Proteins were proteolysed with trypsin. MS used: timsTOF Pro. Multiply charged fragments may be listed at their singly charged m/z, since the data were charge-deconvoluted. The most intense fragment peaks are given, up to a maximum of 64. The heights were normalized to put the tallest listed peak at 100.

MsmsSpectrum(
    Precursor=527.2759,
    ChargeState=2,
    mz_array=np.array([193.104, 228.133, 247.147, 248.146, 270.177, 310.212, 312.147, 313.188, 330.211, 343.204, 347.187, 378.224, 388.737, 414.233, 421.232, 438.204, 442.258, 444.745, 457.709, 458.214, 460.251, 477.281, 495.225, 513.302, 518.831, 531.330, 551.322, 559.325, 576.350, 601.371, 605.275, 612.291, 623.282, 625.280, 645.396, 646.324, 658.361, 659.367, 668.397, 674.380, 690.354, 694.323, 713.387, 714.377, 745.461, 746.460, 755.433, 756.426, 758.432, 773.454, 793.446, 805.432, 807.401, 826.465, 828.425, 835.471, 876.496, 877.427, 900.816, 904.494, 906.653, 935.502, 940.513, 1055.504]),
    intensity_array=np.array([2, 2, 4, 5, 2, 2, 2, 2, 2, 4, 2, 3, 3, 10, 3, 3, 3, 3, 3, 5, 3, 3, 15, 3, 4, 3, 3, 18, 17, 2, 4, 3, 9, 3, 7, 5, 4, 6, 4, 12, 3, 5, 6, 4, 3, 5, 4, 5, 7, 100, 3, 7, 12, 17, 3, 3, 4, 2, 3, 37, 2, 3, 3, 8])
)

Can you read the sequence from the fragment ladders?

With m/z 527.2759 and charge 2+, the precursor has a neutral mass of 1052.537 Da.

y-ion series, C-terminus onward, starting at 19.018 (water plus a proton):
y(n) 495.225: +476.207 = a gap of unknown composition
y(n) 623.282: +128.057 = Q
y(n) 694.323: +71.041 = A
y(n) 807.401: +113.078 = L/I
From the last y ion to the whole peptide (MH+): 246.14 = a mass that would fit F + V

b ladder (N-terminus first), start = proton (1.007):
b2 247.147: +246.140 = a mass that would fit F + V
b(n) 559.325: +312.178 = a gap of unknown composition
b(n) 773.454: +214.129 = a mass that would fit L/I + T
b(n) 904.494: +131.040 = M
MH+ less water exceeds the last b ion by 131.04, corresponding to M

That gives <246.140>LAQ<214.129>MM; these steps do not settle the rest. L stands for leucine or isoleucine, which have the same mass.

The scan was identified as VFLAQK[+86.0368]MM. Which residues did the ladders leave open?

Gap 246.140 -> VF (246.137)
Gap 214.129 -> K[+86.0368] (214.132)
The peptide's calculated mass is 1052.540 Da.

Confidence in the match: 0.90
Peak assignments: [(247.147, "b2"), (312.147, "y4(2+)"), (313.188, "int. LAQ"), (378.224, "b6-H2O(2+)"), (414.233, "int. AQK[+86.0368]"), (460.251, "int. FLAQ"), (495.225, "y3"), (531.330, "a5"), (559.325, "b5"), (605.275, "y4-H2O"), (623.282, "y4"), (694.323, "y5"), (745.461, "a6"), (755.433, "b6-H2O"), (756.426, "b6-NH3"), (773.454, "b6"), (807.401, "y6"), (876.496, "a7"), (904.494, "b7")]